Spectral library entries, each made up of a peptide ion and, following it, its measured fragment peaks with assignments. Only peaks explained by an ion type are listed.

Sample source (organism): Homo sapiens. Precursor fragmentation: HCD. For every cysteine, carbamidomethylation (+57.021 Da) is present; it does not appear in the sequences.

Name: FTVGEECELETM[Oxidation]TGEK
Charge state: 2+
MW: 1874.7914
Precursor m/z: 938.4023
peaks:
120.081   58 imm. F
129.102   33 y1-H2O
130.087   23 y1-NH3
147.113   42 y1
187.072   11 internal GE
221.129   66 a2
231.113   100 b2-H2O
249.123   75 b2
286.140   21 internal VGE
316.115   25 internal GEE
330.182   57 b3-H2O
333.177   32 y3
405.212   13 b4
415.184   23 internal VGEE
434.225   34 y4
506.263   12 a5
534.259   12 b5
581.259   35 y5
682.307   86 y6
811.348   72 y7
814.342   37 y14²⁺
860.433   21 y8-CH4SO
924.437   52 y8
1053.479   46 y9
1149.504   30 y10-CH4SO
1213.516   79 y10
1342.543   66 y11
1471.588   24 y12
1528.619   73 y13
1627.668   13 y14
END
ID confidence: firm

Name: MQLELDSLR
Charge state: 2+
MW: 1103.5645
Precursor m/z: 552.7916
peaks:
175.120   7 y1
215.139   1 internal LE-CO
225.124   2 internal LE-H2O
232.112   2 a2
242.150   2 internal QL
243.080   14 b2-NH3
243.134   3 internal LE
260.107   40 b2
288.203   2 y2
373.192   8 b3
375.236   21 y3
478.266   11 y8-H2O²⁺
490.263   15 y4
502.232   1 b4
603.348   28 y5
714.383   4 y6-H2O
732.390   40 y6
827.461   2 y7-H2O
828.449   1 y7-NH3
845.475   100 y7
955.522   2 y8-H2O
956.510   17 y8-NH3
973.537   8 y8
END
ID confidence: firm

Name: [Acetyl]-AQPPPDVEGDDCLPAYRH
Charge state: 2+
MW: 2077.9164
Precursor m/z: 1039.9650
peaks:
101.072   6 imm. Q
110.072   2 imm. H
114.055   8 b1
242.114   22 b2
310.140   1 internal PPD
339.167   4 b3
407.192   6 internal PPPD
506.264   5 internal PPPDV
546.274   1 y4
635.302   4 internal PPPDVE
643.331   11 y5
822.359   6 y14²⁺
870.886   24 y15²⁺
910.398   3 y16-H2O²⁺
916.446   6 y7
919.413   81 y16²⁺
919.914   100 y16²⁺ isotope
974.924   6 y17-NH3²⁺
1031.469   6 y8
1203.518   6 y10
1332.564   2 y11
1643.698   5 y14
1740.763   6 y15
END
ID confidence: firm